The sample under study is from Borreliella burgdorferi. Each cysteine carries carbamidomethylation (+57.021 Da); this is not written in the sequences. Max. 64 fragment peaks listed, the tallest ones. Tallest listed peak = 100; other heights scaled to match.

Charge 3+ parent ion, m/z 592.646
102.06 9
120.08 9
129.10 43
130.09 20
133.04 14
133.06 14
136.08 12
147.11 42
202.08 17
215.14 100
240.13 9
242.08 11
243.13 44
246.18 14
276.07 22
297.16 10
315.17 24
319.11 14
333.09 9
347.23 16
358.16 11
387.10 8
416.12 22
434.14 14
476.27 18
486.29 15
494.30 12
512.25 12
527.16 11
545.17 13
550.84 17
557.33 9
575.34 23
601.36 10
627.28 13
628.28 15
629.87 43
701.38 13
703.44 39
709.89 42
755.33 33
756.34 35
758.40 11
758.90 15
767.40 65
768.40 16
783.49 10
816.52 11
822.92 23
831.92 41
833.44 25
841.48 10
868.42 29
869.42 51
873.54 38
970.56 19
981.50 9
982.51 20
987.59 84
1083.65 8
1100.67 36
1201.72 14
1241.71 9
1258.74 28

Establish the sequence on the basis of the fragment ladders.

The neutral mass is 1774.916 Da for the 3+ precursor at m/z 592.646.

The y series is read from the C-terminus and starts from water plus a proton (19.018):
y1 147.11: +128.09 = K
y2 246.18: +99.07 = V
y3 347.23: +101.05 = T
y4 476.27: +129.04 = E
y5 575.34: +99.07 = V
y6 703.44: +128.10 = K
y7 816.52: +113.08 = L/I
y8 873.54: +57.02 = G
y9 987.59: +114.05 = N
y10 1100.67: +113.08 = L/I
y11 1201.72: +101.05 = T
y12 1258.74: +57.02 = G
End of the y ladder to MH+: 517.18 = a stretch that the mass alone does not identify

b ladder, read from the N-terminal end, beginning with a proton (1.007):
b2 243.13: +242.12 = a gap that could be E + L/I, or K + N
b3 358.16: +115.03 = D

From b 358.16, y 1258.74 and the neutral mass: 160.03 = C(+57.02)

The steps fix [242.12]DCGTLNGLKVETVK, where a mass stands for residues that they leave open. Leu and Ile weigh the same, so both are written L.

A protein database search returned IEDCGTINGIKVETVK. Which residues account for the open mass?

The gap of 242.12 is IE, calculated 242.127.
The whole peptide comes to 1774.914 Da, against 1774.916 measured.

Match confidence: confident
Fragment annotation: [(147.11, "y1"), (246.18, "y2"), (347.23, "y3"), (476.27, "y4"), (575.34, "y5"), (703.44, "y6"), (816.52, "y7"), (873.54, "y8"), (987.59, "y9"), (494.30, "y9^2"), (1100.67, "y10"), (550.84, "y10^2"), (1201.72, "y11"), (601.36, "y11^2"), (1258.74, "y12"), (629.87, "y12^2"), (709.89, "y13^2"), (767.40, "y14^2"), (831.92, "y15^2"), (243.13, "b2"), (358.16, "b3"), (129.10, "y1-18"), (130.09, "y1-17"), (557.33, "y5-18"), (970.56, "y9-17"), (1083.65, "y10-17"), (1241.71, "y12-17"), (701.38, "y13-17^2"), (758.40, "y14-18^2"), (758.90, "y14-17^2"), (822.92, "y15-18^2"), (215.14, "a2"), (276.07, "DC internal"), (319.11, "CGT internal"), (333.09, "DCG internal"), (434.14, "DCGT internal"), (102.06, "immonium E"), (133.04, "immonium C(cam)")]